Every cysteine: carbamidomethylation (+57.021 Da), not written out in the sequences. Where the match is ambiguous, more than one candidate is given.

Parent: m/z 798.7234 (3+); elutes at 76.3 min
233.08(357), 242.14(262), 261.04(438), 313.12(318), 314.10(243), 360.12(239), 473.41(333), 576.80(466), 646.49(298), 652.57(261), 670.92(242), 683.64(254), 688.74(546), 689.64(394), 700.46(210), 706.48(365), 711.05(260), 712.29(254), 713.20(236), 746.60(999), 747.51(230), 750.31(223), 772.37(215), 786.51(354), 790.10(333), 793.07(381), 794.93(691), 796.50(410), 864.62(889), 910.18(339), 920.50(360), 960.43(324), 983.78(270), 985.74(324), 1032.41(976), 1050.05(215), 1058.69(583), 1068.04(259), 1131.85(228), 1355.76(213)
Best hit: MEAPFDLVLSGGTLVNHDGEHR
Estimated probability: 90%
PTMs: none | Theoretical neutral mass: 2393.1434 Da | Precursor mass error: +2.1 ppm | Matched intensity: 42% | Cleavages seen: 9 of 21 | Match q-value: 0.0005 | Neutral mass: 2393.148 Da | Stretches of unproven order: D6-V8, L9-S10, G11-V15, H17-R22
Annotated peaks: 233.08: a2+ | 261.04: b2+ | 646.49: y12++ | 688.74: y19+++ | 746.60: y14++ | 750.31: y6+ | 793.07: parent-H2O+++ | 864.62: y7+ | 910.18: y17++ | 983.78: y18++ | 1032.41: y19++ | 1068.04: y20++ | 1131.85: y21++

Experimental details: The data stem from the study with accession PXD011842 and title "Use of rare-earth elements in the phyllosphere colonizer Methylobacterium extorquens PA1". Biological source: Methylorubrum extorquens PA1. Recorded for this sample: strain: PA1; material: bacterial cells; setting: in planta (Arabidopsis thaliana phyllosphere). For digestion, trypsin was used. The spectra come from Orbitrap Fusion, and fragmentation was by HCD. Fragment masses are of low resolution, good to about 0.5 m/z.